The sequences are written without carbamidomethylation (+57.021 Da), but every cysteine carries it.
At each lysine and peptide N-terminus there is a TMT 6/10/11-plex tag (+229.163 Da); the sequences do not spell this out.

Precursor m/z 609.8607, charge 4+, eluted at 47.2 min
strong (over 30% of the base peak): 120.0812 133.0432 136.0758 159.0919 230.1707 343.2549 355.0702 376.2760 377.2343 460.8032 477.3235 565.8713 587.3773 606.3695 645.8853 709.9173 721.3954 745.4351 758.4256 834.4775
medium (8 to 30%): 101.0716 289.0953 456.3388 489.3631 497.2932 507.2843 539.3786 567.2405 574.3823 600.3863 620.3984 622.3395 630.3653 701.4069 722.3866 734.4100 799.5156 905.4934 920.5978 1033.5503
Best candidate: KYGIPLCQAILDETK - 99%
Calculated mass: 2435.4067 Da; Precursor mass error: +2.9 ppm; Matched intensity: 56%; Species: Rattus norvegicus; Order taken from the database: K1-I4, P5-L6
Fragment matches: y1 = 376.2760, y2 = 477.3235, y3 = 606.3695, y4 = 721.3954, y5 = 834.4775, b4 = 920.5978, b4++ = 460.8032, b6++ = 565.8713, b7++ = 645.8853, b8++ = 709.9173, b9++ = 745.4351, b8-NH3++ = 701.4069, CQ internal = 289.0953, imm(Q) = 101.0716, imm(C(cam)) = 133.0432, imm(Y) = 136.0758, tag ion = 230.1707

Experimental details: Species sampled: Rattus norvegicus. The sample: material: adenohypophysis; multiplexed conditions: negative control and GnRH (gonadorelin) treated. Digestion of the proteins employed trypsin. For these measurements the instrument was Q Exactive HF and fragmentation was done by HCD.